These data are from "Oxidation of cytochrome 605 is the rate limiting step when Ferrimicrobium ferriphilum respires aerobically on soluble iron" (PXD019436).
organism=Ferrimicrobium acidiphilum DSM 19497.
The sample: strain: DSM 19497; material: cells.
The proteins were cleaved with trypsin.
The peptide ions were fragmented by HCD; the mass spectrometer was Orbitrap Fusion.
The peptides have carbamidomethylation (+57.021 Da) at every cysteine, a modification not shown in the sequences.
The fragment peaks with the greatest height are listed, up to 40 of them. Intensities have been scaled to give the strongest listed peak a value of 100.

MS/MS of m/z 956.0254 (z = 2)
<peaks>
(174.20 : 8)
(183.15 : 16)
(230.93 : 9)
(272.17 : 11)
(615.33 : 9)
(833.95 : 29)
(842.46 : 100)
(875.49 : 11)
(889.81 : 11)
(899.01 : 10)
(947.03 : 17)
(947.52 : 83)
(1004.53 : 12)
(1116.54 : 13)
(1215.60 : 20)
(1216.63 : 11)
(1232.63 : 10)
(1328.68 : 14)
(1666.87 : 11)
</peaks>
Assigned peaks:
- 272.17: y2 +PR
- 875.49: y7
- 1004.53: y8 +E
- 1232.63: y10 +VE
- 842.46: y15++
- 899.01: y16++ +L
- 1116.54: y9-NH3
- 1215.60: y10-NH3
- 1328.68: y11-NH3
- 1666.87: y15-NH3
- 833.95: y15-NH3++
- 947.03: precursor-H2O++
- 947.52: precursor-NH3++
Proposed sequence: NLPIGAIVEEVANRYPR (0.90)
Chemical formula: C85H139N25O25
Explained intensity: 84%
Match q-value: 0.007
Protein match: DNA-directed RNA polymerase subunit beta' (rpoC, A0A0D8FX28)
Position in protein: 684-700
Organism: Ferrimicrobium acidiphilum
Precursor neutral mass: 1910.036 Da
Order taken from the database: P3-I7, V8-E9, V11-Y15, P16-R17